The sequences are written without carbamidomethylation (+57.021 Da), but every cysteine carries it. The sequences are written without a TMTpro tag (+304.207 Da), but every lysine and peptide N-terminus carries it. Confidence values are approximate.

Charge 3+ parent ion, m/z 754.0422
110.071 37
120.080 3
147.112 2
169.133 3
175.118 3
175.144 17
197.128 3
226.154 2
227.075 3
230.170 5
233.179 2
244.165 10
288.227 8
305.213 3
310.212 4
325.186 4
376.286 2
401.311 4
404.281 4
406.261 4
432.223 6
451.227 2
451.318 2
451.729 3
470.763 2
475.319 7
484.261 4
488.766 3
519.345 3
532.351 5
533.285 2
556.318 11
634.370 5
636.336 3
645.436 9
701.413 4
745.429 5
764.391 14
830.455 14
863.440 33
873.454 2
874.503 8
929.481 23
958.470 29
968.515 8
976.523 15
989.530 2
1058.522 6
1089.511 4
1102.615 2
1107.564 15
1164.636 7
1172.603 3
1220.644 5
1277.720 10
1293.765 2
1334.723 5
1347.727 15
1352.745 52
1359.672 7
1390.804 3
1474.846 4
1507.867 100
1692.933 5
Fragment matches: 110.071 imm. H; 958.470 b6; 929.481 y8; 764.391 b4; 556.318 y5; 1359.672 y12; 1058.522 y9; 1089.511 b7; 305.213 tag ion; 175.118 y1; 120.080 imm. F; 636.336 b3; 451.227 b5²⁺
Putative peptide: MAEQHGMIEPFEPGQVR
Reliability: secure, 99%
Modified residues: only the fixed ones
Cleavages seen: 9 of 16
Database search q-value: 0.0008
Measured neutral mass: 2259.105 Da
Order taken from the database: M1-E3, P10-E12, P13-V16

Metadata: Peptides were generated by digestion with trypsin. Spectrometer: Orbitrap Exploris 480. Fragments with a clear isotope pattern were recalculated as singly charged ions.